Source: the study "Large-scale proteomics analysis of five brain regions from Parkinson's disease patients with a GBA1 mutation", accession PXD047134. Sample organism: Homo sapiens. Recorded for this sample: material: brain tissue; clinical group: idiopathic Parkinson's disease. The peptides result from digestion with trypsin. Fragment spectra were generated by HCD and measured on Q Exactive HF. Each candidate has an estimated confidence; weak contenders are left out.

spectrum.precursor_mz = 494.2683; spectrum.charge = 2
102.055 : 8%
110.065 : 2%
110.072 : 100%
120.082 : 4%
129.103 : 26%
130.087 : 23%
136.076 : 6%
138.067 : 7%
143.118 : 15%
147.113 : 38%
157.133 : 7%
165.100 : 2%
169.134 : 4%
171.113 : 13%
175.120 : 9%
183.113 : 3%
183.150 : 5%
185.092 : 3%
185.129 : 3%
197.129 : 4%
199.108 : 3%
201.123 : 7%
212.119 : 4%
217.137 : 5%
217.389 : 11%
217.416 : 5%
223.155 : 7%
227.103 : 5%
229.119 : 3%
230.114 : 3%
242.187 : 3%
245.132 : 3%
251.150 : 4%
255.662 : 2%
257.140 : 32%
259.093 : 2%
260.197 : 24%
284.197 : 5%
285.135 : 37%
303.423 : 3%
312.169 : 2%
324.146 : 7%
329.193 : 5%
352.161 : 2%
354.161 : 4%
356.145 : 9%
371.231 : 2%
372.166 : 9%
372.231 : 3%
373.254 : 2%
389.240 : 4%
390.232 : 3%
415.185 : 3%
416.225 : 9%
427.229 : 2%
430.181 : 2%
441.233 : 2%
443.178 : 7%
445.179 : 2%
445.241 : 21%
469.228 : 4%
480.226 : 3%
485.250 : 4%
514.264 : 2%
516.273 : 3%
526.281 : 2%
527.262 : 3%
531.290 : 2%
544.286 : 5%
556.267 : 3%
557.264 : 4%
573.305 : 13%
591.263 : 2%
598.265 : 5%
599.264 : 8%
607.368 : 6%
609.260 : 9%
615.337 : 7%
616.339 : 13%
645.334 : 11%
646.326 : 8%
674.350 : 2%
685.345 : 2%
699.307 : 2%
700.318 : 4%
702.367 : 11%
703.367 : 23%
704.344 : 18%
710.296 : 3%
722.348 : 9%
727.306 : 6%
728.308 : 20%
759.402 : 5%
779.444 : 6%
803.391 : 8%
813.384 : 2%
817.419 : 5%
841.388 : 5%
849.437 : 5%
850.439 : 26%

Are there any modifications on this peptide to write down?
No, nothing to report.

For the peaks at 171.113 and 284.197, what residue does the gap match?
The spacing of 113.084 matches leucine or isoleucine (L/I), whose residue mass is 113.084.

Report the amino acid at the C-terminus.
Lysine [K].

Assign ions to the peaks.
y1-H2O 129.103, y1-NH3 130.087, a2 143.118, y1 147.113, b2 171.113, b3 284.197, y5-H2O 427.229, y5 445.241, y6 516.273, y7-NH3 556.267, y7 573.305, y8 704.344, y9 817.419

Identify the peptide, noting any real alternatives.
AVIMGAPGSGK
Posterior probability: 0.99
Not ruled out: none
Probably mixed in: HFSPEELK/2 at m/z 493.75, with y2 260.197, b2 285.135, b3 372.166, y3 389.240, b5 598.265, y5 615.337, y6 702.367, b6 727.306, y7 849.437